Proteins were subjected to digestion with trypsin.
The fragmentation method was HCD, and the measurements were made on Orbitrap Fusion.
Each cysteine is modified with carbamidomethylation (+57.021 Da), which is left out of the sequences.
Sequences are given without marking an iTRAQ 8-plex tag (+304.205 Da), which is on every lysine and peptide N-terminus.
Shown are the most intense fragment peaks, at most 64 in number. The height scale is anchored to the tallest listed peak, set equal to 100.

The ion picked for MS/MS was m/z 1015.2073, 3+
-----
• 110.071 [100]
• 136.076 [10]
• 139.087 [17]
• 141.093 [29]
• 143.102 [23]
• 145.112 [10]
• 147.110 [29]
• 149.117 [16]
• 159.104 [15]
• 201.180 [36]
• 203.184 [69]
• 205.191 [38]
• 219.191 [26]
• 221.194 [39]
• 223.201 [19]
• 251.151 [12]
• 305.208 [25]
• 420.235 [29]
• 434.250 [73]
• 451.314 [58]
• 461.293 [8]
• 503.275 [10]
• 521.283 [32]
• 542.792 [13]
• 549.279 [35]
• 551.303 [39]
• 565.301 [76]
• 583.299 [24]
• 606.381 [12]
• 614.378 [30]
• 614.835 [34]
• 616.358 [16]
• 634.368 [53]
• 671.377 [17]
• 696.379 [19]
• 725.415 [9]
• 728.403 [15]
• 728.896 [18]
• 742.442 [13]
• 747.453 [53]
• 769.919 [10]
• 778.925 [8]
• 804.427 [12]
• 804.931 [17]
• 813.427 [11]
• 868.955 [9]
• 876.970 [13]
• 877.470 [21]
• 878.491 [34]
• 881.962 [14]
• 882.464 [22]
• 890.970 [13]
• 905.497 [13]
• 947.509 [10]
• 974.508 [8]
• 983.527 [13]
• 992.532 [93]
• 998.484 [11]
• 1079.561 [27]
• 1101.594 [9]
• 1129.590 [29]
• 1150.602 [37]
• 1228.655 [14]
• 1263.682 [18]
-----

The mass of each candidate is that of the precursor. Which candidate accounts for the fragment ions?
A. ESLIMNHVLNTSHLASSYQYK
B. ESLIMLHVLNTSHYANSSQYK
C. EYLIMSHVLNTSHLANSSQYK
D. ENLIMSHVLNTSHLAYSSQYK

A.

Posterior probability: 99%
Matched peaks:
  110.071 imm(H)
  136.076 imm(Y)
  251.151 internal-HL
  434.250 b1
  451.314 y1
  503.275 b2-H2O
  521.283 b2
  565.301 b7++
  606.381 a3
  614.378 y2
  614.835 b8++
  616.358 b3-H2O
  634.368 b3
  671.377 b9++
  725.415 y3-NH3
  728.403 b10++
  742.442 y3
  747.453 b4
  769.919 b11-H2O++
  778.925 b11++
  813.427 b12-H2O++
  878.491 b5
  881.962 b13-H2O++
  882.464 b13-NH3++
  890.970 b13++
  905.497 y4
  947.509 b14++
  974.508 y5-H2O
  992.532 b6
  1079.561 y6
  1101.594 a7
  1129.590 b7
  1150.602 y7
  1228.655 b8
  1263.682 y8